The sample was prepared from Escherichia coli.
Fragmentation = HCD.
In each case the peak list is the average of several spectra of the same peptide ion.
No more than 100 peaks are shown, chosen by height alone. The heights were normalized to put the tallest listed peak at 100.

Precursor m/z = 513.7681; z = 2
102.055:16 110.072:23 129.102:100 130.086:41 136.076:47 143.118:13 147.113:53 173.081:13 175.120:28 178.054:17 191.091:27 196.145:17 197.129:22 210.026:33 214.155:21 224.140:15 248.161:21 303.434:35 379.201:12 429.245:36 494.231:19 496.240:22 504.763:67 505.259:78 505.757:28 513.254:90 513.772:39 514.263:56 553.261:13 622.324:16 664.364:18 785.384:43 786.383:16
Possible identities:
#1 QIYKDMTK 99%
Theoretical neutral mass: 1025.5216 Da; Species: Escherichia coli; Residues whose order the peaks leave open: Q1-I2
Peak assignments: 129.102 y1-H2O | 130.086 y1-NH3 | 136.076 imm(Y) | 147.113 y1 | 214.155 a2 | 224.140 b2-H2O | 248.161 y2 | 379.201 y3 | 494.231 y4 | 504.763 parent-H2O++ | 505.259 parent-NH3++ | 505.757 parent-NH3++ 13C | 513.772 parent++ | 622.324 y5 | 785.384 y6 | 786.383 y6 13C